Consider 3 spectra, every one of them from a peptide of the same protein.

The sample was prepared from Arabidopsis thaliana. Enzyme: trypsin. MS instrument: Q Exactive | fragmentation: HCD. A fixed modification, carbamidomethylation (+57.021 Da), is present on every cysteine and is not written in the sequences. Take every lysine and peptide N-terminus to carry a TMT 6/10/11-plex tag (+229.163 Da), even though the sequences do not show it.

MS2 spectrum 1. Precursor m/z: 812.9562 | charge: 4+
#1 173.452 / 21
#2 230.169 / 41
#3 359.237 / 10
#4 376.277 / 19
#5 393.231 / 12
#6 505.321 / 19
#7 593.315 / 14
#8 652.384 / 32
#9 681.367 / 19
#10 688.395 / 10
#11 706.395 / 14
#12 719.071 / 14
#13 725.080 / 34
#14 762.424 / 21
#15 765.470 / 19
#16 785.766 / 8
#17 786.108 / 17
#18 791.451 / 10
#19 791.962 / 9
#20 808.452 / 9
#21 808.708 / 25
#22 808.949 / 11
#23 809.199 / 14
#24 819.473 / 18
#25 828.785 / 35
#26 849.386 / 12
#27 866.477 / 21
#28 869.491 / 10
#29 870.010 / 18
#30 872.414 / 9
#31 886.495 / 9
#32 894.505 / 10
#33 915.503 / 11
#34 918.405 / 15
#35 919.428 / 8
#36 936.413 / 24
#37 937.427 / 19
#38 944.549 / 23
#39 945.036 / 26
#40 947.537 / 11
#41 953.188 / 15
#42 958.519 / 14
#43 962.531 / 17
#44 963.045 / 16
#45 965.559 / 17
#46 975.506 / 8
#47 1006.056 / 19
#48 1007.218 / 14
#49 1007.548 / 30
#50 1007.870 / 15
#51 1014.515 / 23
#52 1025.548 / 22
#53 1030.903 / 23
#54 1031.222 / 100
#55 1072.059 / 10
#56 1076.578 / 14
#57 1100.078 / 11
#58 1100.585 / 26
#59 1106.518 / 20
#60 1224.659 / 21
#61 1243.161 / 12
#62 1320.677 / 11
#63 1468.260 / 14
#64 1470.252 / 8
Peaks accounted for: y1 = 376.277, y2 = 505.321, y3 = 652.384, y4 = 765.470, y5 = 894.505, y6 = 965.559, y9 = 1320.677, y12 2+ = 944.549, y14 3+ = 725.080, b1 = 393.231, b3 = 593.315, b4 = 706.395, b5 = 819.473, b7 = 947.537, b8 = 1076.578, b10 2+ = 681.367, b15 3+ = 719.071, b17 3+ = 785.766, b18 3+ = 828.785, b19 3+ = 866.477, b20 3+ = 915.503, b21 3+ = 958.519, b4-H2O = 688.395, parent-H2O 4+ = 808.452, parent-NH3 4+ = 808.708, intact tag = 230.169, b17 3+ isotope = 786.108
What it could be:
1. YAELLGAEERPLKPEEAELFEK, 99%

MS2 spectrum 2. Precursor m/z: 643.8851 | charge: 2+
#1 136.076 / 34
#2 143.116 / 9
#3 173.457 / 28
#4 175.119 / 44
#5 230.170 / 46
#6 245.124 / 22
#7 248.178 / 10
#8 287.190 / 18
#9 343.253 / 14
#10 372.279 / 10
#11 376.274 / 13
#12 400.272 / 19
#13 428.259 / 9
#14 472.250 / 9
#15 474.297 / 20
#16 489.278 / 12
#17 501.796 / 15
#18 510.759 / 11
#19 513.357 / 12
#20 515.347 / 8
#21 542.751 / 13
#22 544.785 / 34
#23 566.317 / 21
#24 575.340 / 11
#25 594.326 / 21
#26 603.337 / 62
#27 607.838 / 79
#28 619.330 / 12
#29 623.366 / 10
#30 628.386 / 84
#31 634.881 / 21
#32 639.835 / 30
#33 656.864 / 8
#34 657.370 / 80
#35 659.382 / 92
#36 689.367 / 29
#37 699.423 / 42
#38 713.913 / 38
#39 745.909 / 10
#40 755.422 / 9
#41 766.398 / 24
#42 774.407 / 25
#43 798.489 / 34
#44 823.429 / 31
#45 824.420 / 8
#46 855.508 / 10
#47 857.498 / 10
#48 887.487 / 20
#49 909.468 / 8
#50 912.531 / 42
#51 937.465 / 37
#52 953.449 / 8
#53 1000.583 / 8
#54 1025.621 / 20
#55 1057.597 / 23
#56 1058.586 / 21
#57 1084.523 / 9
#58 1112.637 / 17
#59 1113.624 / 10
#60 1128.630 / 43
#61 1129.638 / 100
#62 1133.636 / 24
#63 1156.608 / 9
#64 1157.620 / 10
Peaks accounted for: y1 = 175.119, y5 = 489.278, y7 = 659.382, y8 = 774.407, y9 = 887.487, y10 = 1000.583, b1 = 287.190, b2 = 400.272, b3 = 513.357, b4 = 628.386, b5 = 699.423, b6 = 798.489, b7 = 855.508, b8 = 912.531, b9 = 1025.621, b10 = 1112.637, y2-NH3 = 245.124, y5-NH3 = 472.250, a2 = 372.279, parent-H2O 2+ = 634.881, intact tag = 230.170
What it could be:
1. GLIDAVGGLSR, 99%

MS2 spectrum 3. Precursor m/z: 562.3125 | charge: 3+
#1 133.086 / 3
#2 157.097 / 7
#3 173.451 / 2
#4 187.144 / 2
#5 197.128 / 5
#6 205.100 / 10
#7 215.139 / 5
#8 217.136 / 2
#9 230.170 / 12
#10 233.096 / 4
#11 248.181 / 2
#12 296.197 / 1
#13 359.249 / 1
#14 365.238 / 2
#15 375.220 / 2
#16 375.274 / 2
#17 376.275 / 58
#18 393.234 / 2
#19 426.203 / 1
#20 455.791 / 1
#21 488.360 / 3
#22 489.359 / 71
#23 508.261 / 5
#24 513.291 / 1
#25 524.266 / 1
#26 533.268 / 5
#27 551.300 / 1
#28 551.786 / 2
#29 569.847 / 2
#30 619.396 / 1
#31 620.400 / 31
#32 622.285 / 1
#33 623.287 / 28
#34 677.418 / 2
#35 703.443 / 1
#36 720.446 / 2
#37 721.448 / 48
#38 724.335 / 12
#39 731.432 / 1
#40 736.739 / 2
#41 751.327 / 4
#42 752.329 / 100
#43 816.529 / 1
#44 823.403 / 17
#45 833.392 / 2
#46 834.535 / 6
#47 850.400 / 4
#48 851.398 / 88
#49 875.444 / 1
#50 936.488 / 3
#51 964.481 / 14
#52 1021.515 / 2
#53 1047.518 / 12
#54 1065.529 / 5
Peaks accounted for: y1 = 376.275, y2 = 489.359, y3 = 620.400, y4 = 721.448, y5 = 834.535, b1 = 393.234, b2 = 508.261, b3 = 623.287, b4 = 752.329, b5 = 851.398, b6 = 964.481, b7 = 1065.529, y1-NH3 = 359.249, y4-H2O = 703.443, b5-H2O = 833.392, b7-H2O = 1047.518, a1 = 365.238, a4 = 724.335, a5 = 823.403, a6 = 936.488, internal IT-CO = 187.144, internal IT-H2O = 197.128, internal TM-CO = 205.100, internal IT = 215.139, internal TM = 233.096, intact tag = 230.170
What it could be:
1. YDDEVITMLK, 99%

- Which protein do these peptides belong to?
  Serine protease SPPA, chloroplastic (SPPA, Q9C9C0).

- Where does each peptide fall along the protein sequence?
  YDDEVITMLK (331-340), YAELLGAEERPLKPEEAELFEK (511-532), GLIDAVGGLSR (574-584).

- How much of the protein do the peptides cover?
  43 of 677 residues; coverage 6%.